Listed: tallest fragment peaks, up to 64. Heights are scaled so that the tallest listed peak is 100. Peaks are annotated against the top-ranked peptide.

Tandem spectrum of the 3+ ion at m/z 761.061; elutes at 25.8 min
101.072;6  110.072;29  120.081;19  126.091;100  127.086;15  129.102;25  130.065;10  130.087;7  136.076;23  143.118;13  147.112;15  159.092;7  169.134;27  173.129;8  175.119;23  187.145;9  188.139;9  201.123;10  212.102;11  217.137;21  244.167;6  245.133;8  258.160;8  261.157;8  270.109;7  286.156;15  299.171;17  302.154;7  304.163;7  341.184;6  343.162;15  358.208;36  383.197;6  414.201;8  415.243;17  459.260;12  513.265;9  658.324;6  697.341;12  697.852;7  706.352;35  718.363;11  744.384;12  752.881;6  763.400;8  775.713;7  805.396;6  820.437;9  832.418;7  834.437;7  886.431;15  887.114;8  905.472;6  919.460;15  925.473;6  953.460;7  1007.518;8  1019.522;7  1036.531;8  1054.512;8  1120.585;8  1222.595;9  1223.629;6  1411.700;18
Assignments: imm. Q (101.07); imm. H (110.07); imm. F (120.08); imm. K(ac)-NH3 (126.09); y1-H2O (129.10); y1-NH3 (130.09); imm. K(ac) (143.12); y1 (147.11); a2 (217.14); b2 (245.13); y2 (261.16); y3-NH3 (341.18); int(QDV) (343.16); y3 (358.21); int(K[+42.0106]QD) (414.20); b3 (415.24); y4 (459.26); int(K[+42.0106]QDV) (513.27); b5 (658.32); y13-H2O++ (697.34); y13-NH3++ (697.85); y13++ (706.35); y7 (834.44); y8 (905.47); y17-NH3++ (925.47); b9-NH3 (1007.52); y9 (1019.52); y10 (1120.59); y13 (1411.70)
Matches:
* LMK[+42.0106]QDVIPGHTNAFEVTPNK, 0.99
PTMs: acetylation on K3
Calculated monoisotopic mass: 2280.1573 Da
Bonds covered: 12 of 19
Protein: Probable cytochrome c oxidase subunit 2 (ctaC, Q9X814)
Position in protein: 235-254

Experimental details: Species: Streptomyces coelicolor. Recorded for this sample: strain: M145; material: mycelium cells; medium: TSB with 50 mM glucose; time: log phase, 2 days. The protease here was trypsin. Acquisition: HCD on Q Exactive HF-X.